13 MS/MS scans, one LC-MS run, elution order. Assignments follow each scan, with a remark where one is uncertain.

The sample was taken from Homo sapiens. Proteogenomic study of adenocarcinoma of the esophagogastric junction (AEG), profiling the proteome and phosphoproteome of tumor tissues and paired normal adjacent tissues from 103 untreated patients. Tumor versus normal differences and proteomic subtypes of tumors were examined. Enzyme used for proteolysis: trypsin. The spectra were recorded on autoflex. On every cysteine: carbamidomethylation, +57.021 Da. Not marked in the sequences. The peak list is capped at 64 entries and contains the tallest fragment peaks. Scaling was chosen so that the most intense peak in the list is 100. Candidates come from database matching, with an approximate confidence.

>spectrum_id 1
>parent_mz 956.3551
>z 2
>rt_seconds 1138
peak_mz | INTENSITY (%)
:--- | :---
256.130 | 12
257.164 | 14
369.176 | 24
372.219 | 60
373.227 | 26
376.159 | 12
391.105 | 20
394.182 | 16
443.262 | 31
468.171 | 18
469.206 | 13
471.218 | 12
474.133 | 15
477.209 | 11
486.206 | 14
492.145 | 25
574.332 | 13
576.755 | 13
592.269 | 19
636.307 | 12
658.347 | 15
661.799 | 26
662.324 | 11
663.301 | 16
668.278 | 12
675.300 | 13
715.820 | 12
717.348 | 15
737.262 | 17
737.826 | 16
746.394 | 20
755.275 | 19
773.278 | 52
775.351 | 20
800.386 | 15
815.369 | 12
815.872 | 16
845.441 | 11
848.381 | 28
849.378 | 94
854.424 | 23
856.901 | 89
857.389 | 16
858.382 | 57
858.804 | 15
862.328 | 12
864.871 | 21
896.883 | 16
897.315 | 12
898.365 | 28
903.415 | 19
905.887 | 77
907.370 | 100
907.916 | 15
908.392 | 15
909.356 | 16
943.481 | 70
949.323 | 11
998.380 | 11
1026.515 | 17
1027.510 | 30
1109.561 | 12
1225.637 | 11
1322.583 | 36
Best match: S[Phospho]PGS[Phospho]TPTT[Phospho]PTSSQAPQK
Conf.: 0.70
Not ruled out: S[Phospho]PGST[Phospho]PTT[Phospho]PTSSQAPQK (prob. 0.20)
Too few site-determining ions to place the modification firmly.
Organism: Homo sapiens | Neutral mass: 1910.696 Da
Fragment matches (top candidate): {"y3+": 372.22, "y4+": 443.26, "y6+": 658.35, "y9+": 943.48, "y12+": 1322.58, "y12++": 661.80, "y10-H3PO4+": 1026.52, "y15-H3PO4++": 775.35, "b4-H3PO4+": 391.11, "b5-H3PO4+": 492.15, "precursor-H3PO4++": 907.37}

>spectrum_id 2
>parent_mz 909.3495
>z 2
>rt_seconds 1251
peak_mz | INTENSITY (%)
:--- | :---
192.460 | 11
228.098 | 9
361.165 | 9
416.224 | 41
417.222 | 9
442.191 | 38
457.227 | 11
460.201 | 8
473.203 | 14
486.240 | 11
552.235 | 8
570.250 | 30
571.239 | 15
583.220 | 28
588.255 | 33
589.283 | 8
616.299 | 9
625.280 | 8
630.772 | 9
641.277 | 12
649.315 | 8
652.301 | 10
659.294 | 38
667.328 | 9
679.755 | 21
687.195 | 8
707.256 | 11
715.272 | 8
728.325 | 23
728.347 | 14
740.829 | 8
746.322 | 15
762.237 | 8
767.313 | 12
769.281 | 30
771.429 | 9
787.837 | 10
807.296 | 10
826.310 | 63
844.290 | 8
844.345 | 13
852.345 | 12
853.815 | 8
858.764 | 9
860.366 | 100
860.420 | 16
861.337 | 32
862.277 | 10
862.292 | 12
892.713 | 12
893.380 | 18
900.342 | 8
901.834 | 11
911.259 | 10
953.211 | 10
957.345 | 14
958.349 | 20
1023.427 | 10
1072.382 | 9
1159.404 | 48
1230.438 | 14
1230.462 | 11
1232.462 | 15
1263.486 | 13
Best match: SVDSAQASDMGGES[Phospho]PGSR
Conf.: 0.98
Precursor error: -5.0 ppm | Intensity explained: 58% | Cleavages seen: 10 of 17 | Organism: Homo sapiens | Neutral mass: 1816.684 Da | Cleavage: one end was not made by the enzyme | Order not shown by the fragments: S1-S4, G12-E13, P15-R18
Fragment matches: {"y4+": 416.22, "y5+": 583.22, "y7+": 769.28, "y8+": 826.31, "y9+": 957.35, "y10+": 1072.38, "y11+": 1159.40, "y12+": 1230.44, "y13++": 679.76, "y14++": 715.27, "b5+": 460.20, "b6+": 588.26, "b7+": 659.29, "b8+": 746.32, "y13-H3PO4++": 630.77, "y16-H3PO4++": 767.31, "y16-H2O++": 807.30, "b5-H2O+": 442.19, "b6-H2O+": 570.25, "b6-NH3+": 571.24, "b7-H2O+": 641.28, "b8-H2O+": 728.33, "precursor-H3PO4++": 860.37, "precursor-H2O++": 900.34}

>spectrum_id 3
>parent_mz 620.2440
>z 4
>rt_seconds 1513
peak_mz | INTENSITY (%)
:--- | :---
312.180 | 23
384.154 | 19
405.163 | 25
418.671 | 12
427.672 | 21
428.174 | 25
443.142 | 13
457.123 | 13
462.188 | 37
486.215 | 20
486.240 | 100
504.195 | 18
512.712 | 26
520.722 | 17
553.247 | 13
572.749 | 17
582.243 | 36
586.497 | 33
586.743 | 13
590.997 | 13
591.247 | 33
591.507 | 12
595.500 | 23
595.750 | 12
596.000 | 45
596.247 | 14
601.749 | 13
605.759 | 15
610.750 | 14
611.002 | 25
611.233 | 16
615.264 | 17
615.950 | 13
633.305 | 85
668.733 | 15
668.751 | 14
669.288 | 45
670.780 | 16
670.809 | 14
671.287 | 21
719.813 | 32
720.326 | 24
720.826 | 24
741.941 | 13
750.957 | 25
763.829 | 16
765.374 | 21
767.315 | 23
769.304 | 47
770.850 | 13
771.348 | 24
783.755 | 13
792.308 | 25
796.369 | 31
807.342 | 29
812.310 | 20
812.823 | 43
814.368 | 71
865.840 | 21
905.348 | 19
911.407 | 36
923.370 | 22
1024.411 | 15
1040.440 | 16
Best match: KPHDCESSTVS[Phospho]EEDYFSSHR selected as M+1
Conf.: 0.85
Not ruled out: KPHDCES[Phospho]STVSEEDYFSSHR selected as M+1 (prob. 0.05)
Too few site-determining ions to place the modification firmly.
Intensity explained: 46% | Cleavages seen: 9 of 19 | Organism: Homo sapiens | Neutral mass: 2476.947 Da (M+1 peak) | Order not shown by the fragments: K1-E6, S8-V10, S11-E12, H19-R20
Fragment matches (top candidate): {"y2+": 312.18, "y4+": 486.24, "y5+": 633.31, "y6+": 796.37, "y7+": 911.41, "y8+": 1040.44, "y8++": 520.72, "y10++": 668.75, "y13++": 812.31, "b6+": 767.32, "b6++": 384.15, "b7++": 427.67, "y11-H3PO4++": 669.29, "y12-H3PO4++": 719.81, "b7-H2O++": 418.67, "b8-H2O+": 923.37, "b8-H2O++": 462.19, "b9-H2O+": 1024.41, "b9-H2O++": 512.71, "b11-H3PO4++": 605.76, "b14-H3PO4++": 792.31, "precursor-H3PO4++++": 595.50, "internal-ESST": 405.16, "b7++ isotope": 428.17, "precursor-H3PO4++++ isotope": 595.75}

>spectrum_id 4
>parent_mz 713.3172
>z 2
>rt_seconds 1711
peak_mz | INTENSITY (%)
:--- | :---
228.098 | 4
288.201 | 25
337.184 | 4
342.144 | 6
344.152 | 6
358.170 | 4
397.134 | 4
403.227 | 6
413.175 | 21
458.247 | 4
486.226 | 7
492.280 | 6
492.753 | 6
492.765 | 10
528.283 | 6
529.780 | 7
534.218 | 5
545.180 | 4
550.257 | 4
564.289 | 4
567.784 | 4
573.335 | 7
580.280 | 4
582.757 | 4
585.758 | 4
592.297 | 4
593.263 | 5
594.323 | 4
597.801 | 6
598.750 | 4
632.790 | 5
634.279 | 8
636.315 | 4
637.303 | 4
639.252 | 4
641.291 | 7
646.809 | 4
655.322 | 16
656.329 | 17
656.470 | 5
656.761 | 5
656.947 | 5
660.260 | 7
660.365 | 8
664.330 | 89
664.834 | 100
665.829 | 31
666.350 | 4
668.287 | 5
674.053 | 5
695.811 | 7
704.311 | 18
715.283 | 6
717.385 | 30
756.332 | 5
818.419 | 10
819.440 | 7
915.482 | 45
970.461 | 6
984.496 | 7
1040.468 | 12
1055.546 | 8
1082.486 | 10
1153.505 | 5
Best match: GSGAAS[Phospho]PTGSAVDIR
Conf.: 0.99
Precursor error: -6.9 ppm | Intensity explained: 61% | Cleavages seen: 9 of 14 | Organism: Homo sapiens | Neutral mass: 1424.620 Da | Cleavage: one end was not made by the enzyme | Order not shown by the fragments: G1-S2, G3-A4, P7-T8, A11-V12, I14-R15
Fragment matches: {"y2+": 288.20, "y3+": 403.23, "y5+": 573.34, "y6+": 660.37, "y7+": 717.39, "y9+": 915.48, "y9++": 458.25, "y10+": 1082.49, "y11+": 1153.51, "y13++": 641.29, "b5+": 344.15, "y10-H3PO4+": 984.50, "y10-H3PO4++": 492.75, "y11-H3PO4+": 1055.55, "y13-H3PO4++": 592.30, "b6-H3PO4+": 413.18, "b9-H3PO4+": 668.29, "b13-H3PO4+": 1040.47, "precursor-H3PO4++": 664.33, "precursor-H2O++": 704.31, "precursor-H3PO4++ isotope": 664.83}

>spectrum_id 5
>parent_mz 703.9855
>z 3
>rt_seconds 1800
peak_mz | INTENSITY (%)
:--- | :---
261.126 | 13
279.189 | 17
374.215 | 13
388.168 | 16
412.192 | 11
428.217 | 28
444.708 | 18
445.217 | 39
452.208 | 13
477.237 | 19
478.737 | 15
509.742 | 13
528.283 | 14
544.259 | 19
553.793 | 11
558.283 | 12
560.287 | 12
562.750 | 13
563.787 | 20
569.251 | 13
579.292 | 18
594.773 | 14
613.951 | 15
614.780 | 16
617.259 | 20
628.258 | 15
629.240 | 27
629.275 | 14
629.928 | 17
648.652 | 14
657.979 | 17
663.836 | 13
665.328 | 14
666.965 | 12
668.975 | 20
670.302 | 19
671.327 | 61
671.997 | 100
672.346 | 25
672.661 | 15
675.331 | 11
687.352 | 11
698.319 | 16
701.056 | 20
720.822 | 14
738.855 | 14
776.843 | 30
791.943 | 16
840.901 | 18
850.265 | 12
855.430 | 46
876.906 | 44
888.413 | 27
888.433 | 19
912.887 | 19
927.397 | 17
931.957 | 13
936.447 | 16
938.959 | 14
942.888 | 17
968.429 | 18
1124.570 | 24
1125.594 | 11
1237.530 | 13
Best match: ASPSS[Phospho]PEHLPATPAESPAQR
Conf.: 0.30
Not ruled out: AS[Phospho]PSSPEHLPATPAESPAQR (prob. 0.20); ASPS[Phospho]SPEHLPATPAESPAQR (prob. 0.10)
Too few site-determining ions to place the modification firmly.
Neutral mass: 2108.935 Da
Fragment matches (top candidate): {"y3+": 374.22, "y6+": 687.35, "y8+": 855.43, "y8++": 428.22, "y9++": 478.74, "y11+": 1124.57, "b15++": 776.84, "b19++": 968.43, "y11-H2O++": 553.79, "b8-H3PO4++": 388.17, "b9-H3PO4+": 888.41, "b9-H3PO4++": 444.71, "b12-H2O+": 1237.53, "b12-H3PO4++": 579.29, "precursor-H3PO4+++": 671.33, "precursor-NH3+++": 698.32}

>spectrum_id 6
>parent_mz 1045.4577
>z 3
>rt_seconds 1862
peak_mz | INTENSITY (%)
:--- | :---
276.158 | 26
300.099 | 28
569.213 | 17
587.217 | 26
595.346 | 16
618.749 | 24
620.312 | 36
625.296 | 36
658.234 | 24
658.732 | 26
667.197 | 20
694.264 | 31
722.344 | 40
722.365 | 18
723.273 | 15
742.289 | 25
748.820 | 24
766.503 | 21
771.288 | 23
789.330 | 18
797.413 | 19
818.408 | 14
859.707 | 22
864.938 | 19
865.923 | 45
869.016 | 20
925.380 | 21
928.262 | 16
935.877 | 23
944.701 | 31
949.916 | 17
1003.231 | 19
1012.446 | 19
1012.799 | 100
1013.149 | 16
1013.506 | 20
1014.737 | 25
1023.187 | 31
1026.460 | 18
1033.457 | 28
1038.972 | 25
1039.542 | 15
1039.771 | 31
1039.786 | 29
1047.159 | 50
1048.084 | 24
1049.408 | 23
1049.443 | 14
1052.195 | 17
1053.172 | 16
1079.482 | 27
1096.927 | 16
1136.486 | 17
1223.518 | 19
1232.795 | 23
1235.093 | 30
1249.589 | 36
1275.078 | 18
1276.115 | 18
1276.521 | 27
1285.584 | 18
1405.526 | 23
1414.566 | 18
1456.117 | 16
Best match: S[Phospho]HMSGSPGPGGSNTAPSTPVIGGSDKPGMEEK selected as M+1
Conf.: 0.45
Neutral mass: 3133.351 Da (M+1 peak)
Fragment matches: {"y2+": 276.16, "y7+": 818.41, "y14++": 722.37, "y17++": 864.94, "b6+": 667.20, "b15+": 1405.53, "b6-H3PO4+": 569.21, "b14-H3PO4++": 618.75, "b14-H2O++": 658.73, "b15-H2O++": 694.26}

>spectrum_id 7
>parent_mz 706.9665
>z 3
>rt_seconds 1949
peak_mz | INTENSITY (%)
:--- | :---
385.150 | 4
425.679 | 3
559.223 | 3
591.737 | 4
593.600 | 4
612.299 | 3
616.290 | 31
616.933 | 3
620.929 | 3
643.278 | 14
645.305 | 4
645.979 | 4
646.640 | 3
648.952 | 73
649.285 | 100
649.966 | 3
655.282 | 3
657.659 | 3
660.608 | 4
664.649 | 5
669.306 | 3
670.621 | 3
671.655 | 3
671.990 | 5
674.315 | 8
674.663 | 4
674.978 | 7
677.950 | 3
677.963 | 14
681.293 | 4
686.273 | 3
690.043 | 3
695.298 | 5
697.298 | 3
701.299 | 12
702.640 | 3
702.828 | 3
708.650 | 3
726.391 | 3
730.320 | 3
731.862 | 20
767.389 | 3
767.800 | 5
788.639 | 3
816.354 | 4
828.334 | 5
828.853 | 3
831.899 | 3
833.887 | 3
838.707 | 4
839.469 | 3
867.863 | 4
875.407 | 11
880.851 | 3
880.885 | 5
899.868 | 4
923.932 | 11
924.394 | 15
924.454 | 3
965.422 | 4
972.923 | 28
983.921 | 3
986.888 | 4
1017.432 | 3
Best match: SSPSMS[Phospho]PSHGMNIHNLASGK
Conf.: 0.90
Precursor error: -11.6 ppm | Intensity explained: 60% | Cleavages seen: 7 of 19 | Organism: Homo sapiens | Neutral mass: 2117.878 Da | Cleavage: one end was not made by the enzyme | Order not shown by the fragments: M5-S6, P7-N12, H14-K20
Fragment matches: {"y7+": 726.39, "y8+": 839.47, "y14++": 731.86, "y16++": 880.89, "y17++": 924.39, "y18++": 972.92, "y18+++": 648.95, "y19+++": 677.96, "y16-H3PO4++": 831.90, "y17-H3PO4++": 875.41, "y18-H3PO4++": 923.93, "b6-H3PO4+": 559.22, "b12-H3PO4++": 591.74, "precursor-H3PO4+++": 674.32, "precursor-NH3+++": 701.30, "y18+++ isotope": 649.29}

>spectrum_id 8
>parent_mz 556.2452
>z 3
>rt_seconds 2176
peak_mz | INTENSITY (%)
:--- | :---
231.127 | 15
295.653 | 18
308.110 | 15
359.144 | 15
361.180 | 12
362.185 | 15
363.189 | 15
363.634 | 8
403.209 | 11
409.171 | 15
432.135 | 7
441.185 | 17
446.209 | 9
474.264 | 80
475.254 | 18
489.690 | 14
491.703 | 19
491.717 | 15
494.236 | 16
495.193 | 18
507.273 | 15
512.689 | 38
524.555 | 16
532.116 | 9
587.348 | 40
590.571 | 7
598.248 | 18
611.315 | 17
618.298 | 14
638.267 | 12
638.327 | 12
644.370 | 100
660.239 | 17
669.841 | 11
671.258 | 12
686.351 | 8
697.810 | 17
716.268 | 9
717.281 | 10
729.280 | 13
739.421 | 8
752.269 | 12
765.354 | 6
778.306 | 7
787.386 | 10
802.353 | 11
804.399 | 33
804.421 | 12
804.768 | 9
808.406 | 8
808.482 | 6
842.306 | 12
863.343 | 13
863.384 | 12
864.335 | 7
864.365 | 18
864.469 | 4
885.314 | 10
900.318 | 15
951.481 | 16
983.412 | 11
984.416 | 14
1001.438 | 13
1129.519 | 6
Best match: KHGS[Phospho]PEFCGILGER
Conf.: 0.90
Precursor error: -11.8 ppm | Intensity explained: 32% | Cleavages seen: 6 of 13 | Organism: Homo sapiens | Neutral mass: 1665.714 Da | Cleavage: one end was not made by the enzyme | Order not shown by the fragments: K1-E6, G12-R14
Fragment matches: {"y3+": 361.18, "y4+": 474.26, "y5+": 587.35, "y6+": 644.37, "y7+": 804.40, "b6+": 716.27, "b7+": 863.34, "b6-H3PO4+": 618.30, "b7-H3PO4+": 765.35, "b9-H3PO4++": 491.72}

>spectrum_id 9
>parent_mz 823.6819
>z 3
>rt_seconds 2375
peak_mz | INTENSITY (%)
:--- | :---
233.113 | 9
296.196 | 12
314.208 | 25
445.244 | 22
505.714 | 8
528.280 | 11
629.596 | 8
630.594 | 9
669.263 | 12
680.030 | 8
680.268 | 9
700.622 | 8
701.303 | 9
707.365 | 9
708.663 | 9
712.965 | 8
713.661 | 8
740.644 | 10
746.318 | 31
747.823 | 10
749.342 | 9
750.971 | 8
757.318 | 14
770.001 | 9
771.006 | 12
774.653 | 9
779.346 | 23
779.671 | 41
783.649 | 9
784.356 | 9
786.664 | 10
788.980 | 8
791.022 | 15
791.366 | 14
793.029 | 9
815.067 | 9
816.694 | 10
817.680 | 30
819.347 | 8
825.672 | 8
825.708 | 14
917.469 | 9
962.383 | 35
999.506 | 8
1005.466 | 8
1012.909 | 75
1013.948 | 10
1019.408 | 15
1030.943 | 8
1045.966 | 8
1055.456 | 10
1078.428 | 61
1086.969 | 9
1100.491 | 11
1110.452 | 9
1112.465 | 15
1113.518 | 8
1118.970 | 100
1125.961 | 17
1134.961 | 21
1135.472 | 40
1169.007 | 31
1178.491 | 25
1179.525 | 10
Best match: LSIMTSENHLNNS[Phospho]DKEVDEVD
Conf.: 0.85
Precursor error: -7.1 ppm | Intensity explained: 49% | Cleavages seen: 6 of 20 | Organism: Homo sapiens | Neutral mass: 2468.024 Da | Cleavage: one end was not made by the enzyme | Order not shown by the fragments: S6-E19, V20-D21
Fragment matches: {"y2+": 233.11, "y16++": 962.38, "y17++": 1012.91, "y18++": 1078.43, "y19++": 1134.96, "y20++": 1178.49, "b3+": 314.21, "b4+": 445.24, "b19++": 1118.97, "y19-H2O++": 1125.96, "b3-H2O+": 296.20, "b5-H2O+": 528.28, "b18-H3PO4++": 1005.47, "b19-NH3++": 1110.45, "precursor-H3PO4+++": 791.02, "precursor-H2O+++": 817.68, "y19++ isotope": 1135.47}

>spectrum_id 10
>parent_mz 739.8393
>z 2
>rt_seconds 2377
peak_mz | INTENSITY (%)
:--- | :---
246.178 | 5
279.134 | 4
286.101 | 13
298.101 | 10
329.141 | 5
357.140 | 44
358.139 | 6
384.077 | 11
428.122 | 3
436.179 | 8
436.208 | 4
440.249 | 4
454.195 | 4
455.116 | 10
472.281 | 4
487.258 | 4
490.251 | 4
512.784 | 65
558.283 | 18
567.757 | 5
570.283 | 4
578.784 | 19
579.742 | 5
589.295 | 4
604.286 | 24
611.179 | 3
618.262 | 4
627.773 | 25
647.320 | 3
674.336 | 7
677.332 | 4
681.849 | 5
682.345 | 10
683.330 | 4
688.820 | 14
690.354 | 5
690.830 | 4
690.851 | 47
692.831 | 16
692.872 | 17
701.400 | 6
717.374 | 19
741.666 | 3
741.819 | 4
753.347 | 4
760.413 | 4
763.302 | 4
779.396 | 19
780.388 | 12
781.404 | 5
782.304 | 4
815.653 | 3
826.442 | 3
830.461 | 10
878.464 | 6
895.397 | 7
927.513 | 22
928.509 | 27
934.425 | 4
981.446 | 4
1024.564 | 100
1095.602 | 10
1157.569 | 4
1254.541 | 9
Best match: S[Phospho]SEAPPLINEDVK
Conf.: 0.55
Not ruled out: SS[Phospho]EAPPLINEDVK (prob. 0.40)
Too few site-determining ions to place the modification firmly.
Organism: Homo sapiens | Neutral mass: 1477.664 Da
Fragment matches (top candidate): {"y2+": 246.18, "y4+": 490.25, "y5+": 604.29, "y6+": 717.37, "y7+": 830.46, "y8+": 927.51, "y9+": 1024.56, "y9++": 512.78, "y10+": 1095.60, "b3+": 384.08, "b4+": 455.12, "b3-H3PO4+": 286.10, "b4-H3PO4+": 357.14, "b5-H3PO4+": 454.20, "precursor-H3PO4++": 690.85}

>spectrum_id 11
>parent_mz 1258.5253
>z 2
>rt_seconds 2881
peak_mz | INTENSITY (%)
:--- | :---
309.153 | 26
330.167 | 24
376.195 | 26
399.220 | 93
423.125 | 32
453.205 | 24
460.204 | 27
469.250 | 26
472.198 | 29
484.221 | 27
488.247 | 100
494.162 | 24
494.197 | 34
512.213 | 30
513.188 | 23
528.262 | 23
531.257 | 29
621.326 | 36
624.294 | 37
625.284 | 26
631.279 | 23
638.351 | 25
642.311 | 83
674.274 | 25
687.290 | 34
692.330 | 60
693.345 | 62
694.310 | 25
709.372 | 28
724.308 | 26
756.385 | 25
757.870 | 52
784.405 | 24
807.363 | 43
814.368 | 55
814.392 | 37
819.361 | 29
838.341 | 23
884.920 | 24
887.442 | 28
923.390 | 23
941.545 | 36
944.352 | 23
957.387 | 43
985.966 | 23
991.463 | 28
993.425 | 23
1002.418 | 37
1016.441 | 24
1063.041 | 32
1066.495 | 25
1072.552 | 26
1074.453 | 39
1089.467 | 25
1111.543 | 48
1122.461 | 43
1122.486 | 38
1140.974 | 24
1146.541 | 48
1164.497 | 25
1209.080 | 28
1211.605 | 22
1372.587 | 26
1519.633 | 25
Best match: IGLDSSS[Phospho]IGSGPGDAEADDGFPESR
Conf.: 0.40
Not ruled out: IGLDSSSIGS[Phospho]GPGDAEADDGFPESR (prob. 0.25); IGLDSS[Phospho]SIGSGPGDAEADDGFPESR (prob. 0.20); IGLDS[Phospho]SSIGSGPGDAEADDGFPESR (prob. 0.10)
Too few site-determining ions to place the modification firmly.
Organism: Homo sapiens | Neutral mass: 2515.036 Da
Fragment matches (top candidate): {"y4+": 488.25, "y6+": 692.33, "y7+": 807.36, "y9+": 993.43, "y10+": 1122.46, "y15+": 1519.63, "b4+": 399.22, "y13-H2O++": 674.27, "y19-H3PO4++": 923.39, "b7-H3PO4+": 642.31}

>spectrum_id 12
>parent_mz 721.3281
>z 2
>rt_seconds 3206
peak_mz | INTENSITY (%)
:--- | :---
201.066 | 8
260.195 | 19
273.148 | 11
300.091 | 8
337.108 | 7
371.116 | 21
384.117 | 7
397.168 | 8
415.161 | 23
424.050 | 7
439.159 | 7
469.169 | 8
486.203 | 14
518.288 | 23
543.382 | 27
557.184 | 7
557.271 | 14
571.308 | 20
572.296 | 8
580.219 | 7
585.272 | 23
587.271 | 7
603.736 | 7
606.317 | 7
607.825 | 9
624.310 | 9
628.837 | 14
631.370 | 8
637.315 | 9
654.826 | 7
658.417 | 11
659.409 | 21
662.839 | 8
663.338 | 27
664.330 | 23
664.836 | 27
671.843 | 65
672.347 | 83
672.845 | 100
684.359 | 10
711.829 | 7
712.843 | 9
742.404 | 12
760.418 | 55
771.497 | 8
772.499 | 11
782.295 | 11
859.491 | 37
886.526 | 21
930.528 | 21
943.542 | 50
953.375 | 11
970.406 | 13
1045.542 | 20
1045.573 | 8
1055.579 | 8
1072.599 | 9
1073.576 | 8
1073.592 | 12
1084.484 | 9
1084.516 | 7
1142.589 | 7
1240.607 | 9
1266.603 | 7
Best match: SNS[Phospho]EGDLDGLILK selected as M+1
Conf.: 0.55
Not ruled out: S[Phospho]NSEGDLDGLILK selected as M+1 (prob. 0.25); S[Phospho]N[Deamidated]SEGDLDGLILK (prob. 0.20)
Organism: Homo sapiens | Neutral mass: 1440.642 Da (M+1 peak)
Fragment matches (top candidate): {"y2+": 260.20, "y5+": 543.38, "y6+": 658.42, "y7+": 771.50, "y8+": 886.53, "y9+": 943.54, "y10+": 1072.60, "y10-NH3+": 1055.58, "y11-H3PO4++": 571.31, "b10-H3PO4+": 970.41, "precursor-H3PO4++": 671.84, "precursor-H2O++": 711.83, "precursor-H3PO4++ isotope": 672.35, "precursor-H3PO4++ 2nd isotope": 672.85, "y7+ isotope": 772.50}

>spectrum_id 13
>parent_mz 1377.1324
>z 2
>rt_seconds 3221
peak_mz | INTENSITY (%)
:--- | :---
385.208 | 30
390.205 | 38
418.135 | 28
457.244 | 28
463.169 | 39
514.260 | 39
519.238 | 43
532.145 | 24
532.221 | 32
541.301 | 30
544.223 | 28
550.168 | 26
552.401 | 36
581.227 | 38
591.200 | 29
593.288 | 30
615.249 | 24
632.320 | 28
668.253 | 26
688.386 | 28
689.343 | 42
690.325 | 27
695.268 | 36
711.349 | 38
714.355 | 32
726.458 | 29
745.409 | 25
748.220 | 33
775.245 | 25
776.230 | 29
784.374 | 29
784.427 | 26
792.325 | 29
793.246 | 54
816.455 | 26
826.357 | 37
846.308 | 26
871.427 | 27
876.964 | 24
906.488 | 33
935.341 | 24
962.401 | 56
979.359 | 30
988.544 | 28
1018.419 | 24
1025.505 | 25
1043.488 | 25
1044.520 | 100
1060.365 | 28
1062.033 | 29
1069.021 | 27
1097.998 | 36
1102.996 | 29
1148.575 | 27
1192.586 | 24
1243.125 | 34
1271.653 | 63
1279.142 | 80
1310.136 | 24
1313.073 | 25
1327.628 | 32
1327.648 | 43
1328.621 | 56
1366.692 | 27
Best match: TGS[Phospho]DHTNPTS[Phospho]PLLVKPSDLLEENK selected as M+1
Conf.: 0.35
Not ruled out: T[Phospho]GSDHTNPTS[Phospho]PLLVKPSDLLEENK selected as M+1 (prob. 0.20); TGS[Phospho]DHTNPT[Phospho]SPLLVKPSDLLEENK selected as M+1 (prob. 0.15); TGSDHT[Phospho]NPTS[Phospho]PLLVKPSDLLEENK selected as M+1 (prob. 0.10)
Too few site-determining ions to place the modification firmly.
Neutral mass: 2752.250 Da (M+1 peak)
Fragment matches (top candidate): {"y3+": 390.21, "y4+": 519.24, "y5+": 632.32, "y6+": 745.41, "y9+": 1044.52, "b7+": 793.25, "y18-H3PO4++": 988.54, "b6-H3PO4+": 581.23, "b7-H3PO4+": 695.27, "b7-H2O+": 775.25, "b7-NH3+": 776.23, "b8-H3PO4+": 792.33, "b10-H3PO4+": 1060.37, "precursor-H3PO4++": 1327.65}